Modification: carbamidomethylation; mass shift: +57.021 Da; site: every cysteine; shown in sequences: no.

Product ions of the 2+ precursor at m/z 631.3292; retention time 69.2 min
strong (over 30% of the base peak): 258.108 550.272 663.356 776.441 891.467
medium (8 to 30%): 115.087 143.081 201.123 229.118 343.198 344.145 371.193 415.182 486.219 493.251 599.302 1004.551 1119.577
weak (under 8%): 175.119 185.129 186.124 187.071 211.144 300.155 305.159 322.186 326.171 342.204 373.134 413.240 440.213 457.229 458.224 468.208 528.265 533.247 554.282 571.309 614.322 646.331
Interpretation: AADLDILGGNFR
Posterior probability: 0.99
Formula: C55H88N16O18; Monoisotopic mass: 1260.6463 Da; Explained intensity: 94%; Source protein: Probable periplasmic serine endoprotease DegP-like (htrA, D8DWJ3); Residues: 394-405; Taxon: Segatella baroniae; Neutral mass: 1260.644 Da; Residues whose order the peaks leave open: G9-N10
Fragment annotation: a2 115.087 | b2 143.081 | y1 175.119 | AD internal 187.071 | DL-28 internal 201.123 | DL internal 229.118 | b3 258.108 | ADL internal 300.155 | y2-17 305.159 | y2 322.186 | LDI internal 342.204 | a4 343.198 | DLD internal 344.145 | b4 371.193 | ADLD internal 415.182 | DLDI internal 457.229 | a5 458.224 | b5-18 468.208 | b5 486.219 | y4 493.251 | y5-17 533.247 | y5 550.272 | a6 571.309 | b6 599.302 | y6-17 646.331 | y6 663.356 | y7 776.441 | y8 891.467 | y9 1004.551 | y10 1119.577

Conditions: Derived from Segatella baroniae B14. Sample conditions: strain: B14; material: cells; medium: M2-B. Proteins were digested with trypsin. Note that the data were acquired on Q Exactive HF with HCD fragmentation.